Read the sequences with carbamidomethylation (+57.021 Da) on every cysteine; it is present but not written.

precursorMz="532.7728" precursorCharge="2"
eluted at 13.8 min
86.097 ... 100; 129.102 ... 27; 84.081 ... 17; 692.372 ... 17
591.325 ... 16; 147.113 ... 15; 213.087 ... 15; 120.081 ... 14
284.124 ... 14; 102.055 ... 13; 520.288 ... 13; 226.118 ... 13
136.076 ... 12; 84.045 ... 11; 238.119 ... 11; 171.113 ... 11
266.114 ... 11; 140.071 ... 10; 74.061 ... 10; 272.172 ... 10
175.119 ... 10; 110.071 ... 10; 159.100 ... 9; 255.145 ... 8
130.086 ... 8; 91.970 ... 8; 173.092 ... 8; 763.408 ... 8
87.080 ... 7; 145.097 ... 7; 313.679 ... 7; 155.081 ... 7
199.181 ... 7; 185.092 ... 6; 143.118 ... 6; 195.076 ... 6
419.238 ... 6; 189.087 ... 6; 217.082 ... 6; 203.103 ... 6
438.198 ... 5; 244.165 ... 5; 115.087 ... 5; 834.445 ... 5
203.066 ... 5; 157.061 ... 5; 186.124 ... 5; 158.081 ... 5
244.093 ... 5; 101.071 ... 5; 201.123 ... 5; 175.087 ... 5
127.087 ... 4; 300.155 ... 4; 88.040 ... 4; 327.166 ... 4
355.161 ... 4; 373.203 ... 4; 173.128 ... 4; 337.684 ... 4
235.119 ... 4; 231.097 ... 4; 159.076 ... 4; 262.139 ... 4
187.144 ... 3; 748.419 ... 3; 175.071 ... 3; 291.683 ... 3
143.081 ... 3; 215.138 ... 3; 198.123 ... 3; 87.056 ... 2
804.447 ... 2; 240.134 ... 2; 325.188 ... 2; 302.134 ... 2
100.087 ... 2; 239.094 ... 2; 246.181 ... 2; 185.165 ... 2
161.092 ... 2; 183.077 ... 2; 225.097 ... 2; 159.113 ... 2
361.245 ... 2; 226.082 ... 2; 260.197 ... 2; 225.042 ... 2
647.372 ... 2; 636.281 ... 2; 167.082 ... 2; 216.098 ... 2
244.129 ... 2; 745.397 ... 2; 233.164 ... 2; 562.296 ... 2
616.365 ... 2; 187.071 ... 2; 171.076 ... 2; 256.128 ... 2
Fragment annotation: 175.119 [y1]; 272.172 [y2]; 419.238 [y3]; 520.288 [y4]; 591.325 [y5]; 692.372 [y6]; 763.408 [y7]; 834.445 [y8]; 231.097 [b2]; 302.134 [b3]; 255.145 [y2-NH3]; 337.684 [y6-H2O++]; 745.397 [y7-H2O]; 373.203 [y7-H2O++]; 213.087 [b2-H2O]; 284.124 [b3-H2O]; 355.161 [b4-H2O]; 102.055 [a1]; 203.103 [a2]; 226.118 [int. TAA-H2O]; 244.129 [int. TAA]; 74.061 [imm(T)]; 84.045 [imm(E-H2O)]; 120.081 [imm(F)]
Possible peptides:
  ETAATATFPR (high, 99%)
Modified residues: none
Chemical formula: C46H73N13O16
Mass error: +1.1 ppm
Share of listed intensity explained: 30%
Bonds covered: 8 of 9
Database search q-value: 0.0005
Residues whose order the peaks leave open: E1-T2

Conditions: The protein sample was treated with trypsin for digestion. Instrument: Q Exactive (fragmentation by HCD).